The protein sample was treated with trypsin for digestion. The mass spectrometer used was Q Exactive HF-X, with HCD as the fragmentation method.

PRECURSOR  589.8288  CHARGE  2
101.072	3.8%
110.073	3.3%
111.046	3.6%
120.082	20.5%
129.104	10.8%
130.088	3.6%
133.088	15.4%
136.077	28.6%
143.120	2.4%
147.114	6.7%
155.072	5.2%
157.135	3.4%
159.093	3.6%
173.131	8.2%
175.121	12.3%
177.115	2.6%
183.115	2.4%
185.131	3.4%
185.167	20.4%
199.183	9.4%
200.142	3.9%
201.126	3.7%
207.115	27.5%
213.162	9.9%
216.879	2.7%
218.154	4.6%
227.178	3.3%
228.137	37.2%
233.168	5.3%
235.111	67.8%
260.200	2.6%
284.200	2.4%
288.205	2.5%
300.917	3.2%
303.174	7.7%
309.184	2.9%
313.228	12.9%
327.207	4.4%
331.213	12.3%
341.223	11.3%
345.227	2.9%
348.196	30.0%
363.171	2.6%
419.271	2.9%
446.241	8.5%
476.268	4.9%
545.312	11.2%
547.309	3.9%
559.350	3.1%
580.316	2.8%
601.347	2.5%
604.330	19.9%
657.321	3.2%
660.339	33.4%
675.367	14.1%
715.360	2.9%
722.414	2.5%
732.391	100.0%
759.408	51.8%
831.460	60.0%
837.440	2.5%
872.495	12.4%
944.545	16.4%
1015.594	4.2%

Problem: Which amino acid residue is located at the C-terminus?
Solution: Arginine, written R.

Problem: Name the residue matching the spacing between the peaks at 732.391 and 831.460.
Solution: Observed difference: 99.069. Matching residue: valine (V). Residue mass: 99.068.

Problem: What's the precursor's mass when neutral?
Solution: Result 1177.643 Da; calc: (m/z − 1.00728) × 2.

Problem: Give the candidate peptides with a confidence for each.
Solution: YAIVGAGAMGLR
Confidence: 99%

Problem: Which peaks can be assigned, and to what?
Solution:
136.077 immonium Y
157.135 AI-CO internal
175.121 y1
185.131 AI internal
185.167 IV-CO internal
207.115 a2
213.162 IV internal
228.137 VGA internal
235.111 b2
284.200 AIV internal
288.205 y2
341.223 AIVG internal
345.227 y3
348.196 b3
476.268 y4
547.309 y5
604.330 y6
675.367 y7
715.360 y8-NH3
732.391 y8
831.460 y9
944.545 y10

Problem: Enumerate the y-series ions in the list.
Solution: y1, y2, y3, y4, y5, y6, y7, y8, y9 and y10.